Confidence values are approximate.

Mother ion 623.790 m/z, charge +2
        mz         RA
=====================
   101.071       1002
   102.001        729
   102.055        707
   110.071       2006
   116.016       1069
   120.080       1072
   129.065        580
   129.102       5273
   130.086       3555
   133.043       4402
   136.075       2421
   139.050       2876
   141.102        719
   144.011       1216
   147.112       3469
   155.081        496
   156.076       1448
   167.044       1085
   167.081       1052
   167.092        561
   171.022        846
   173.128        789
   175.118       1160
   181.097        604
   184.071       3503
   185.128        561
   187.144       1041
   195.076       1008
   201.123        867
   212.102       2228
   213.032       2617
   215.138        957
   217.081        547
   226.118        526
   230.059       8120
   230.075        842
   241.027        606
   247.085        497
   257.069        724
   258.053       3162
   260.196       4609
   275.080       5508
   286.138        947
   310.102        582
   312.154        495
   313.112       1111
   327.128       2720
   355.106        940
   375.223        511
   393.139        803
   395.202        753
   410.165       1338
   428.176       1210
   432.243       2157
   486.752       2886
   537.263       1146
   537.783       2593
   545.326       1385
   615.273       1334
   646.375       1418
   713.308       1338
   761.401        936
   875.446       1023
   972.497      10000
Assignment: C(cam)NPNDTIGDLK (confidence 99%)
Molecular formula: C50H83N15O20S
Calculated monoisotopic mass: 1245.5660 Da
Backbone bonds with an ion: 9 of 10
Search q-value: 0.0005
Species: Brugia malayi
Precursor neutral mass: 1245.565 Da
Order taken from the database: C1-N2
Identified fragments: y1 (147.112); y2 (260.196); y3 (375.223); y4 (432.243); y5 (545.326); y6 (646.375); y7 (761.401); y8 (875.446); y9 (972.497); y9++ (486.752); b2 (275.080); y1-H2O (129.102); y1-NH3 (130.086); b2-H2O (257.069); b2-NH3 (258.053); b3-NH3 (355.106); a1 (133.043); a2 (247.085); parent-NH3++ (615.273); int. TI-CO (187.144); int. NP (212.102); int. TI (215.138); int. DT (217.081); int. ND (230.075); int. IGD (286.138); int. PND (327.128); int. PNDT (428.176)

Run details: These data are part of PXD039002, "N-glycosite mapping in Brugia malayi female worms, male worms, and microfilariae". The material is from Brugia malayi. Recorded for this sample: material: microfilariae; time: microfilariae; treatment: PNGase F deglycosylation in 18O water; extract: total tryptic peptides (no enrichment). The digestion used trypsin. Instrument and fragmentation method: Q Exactive, HCD.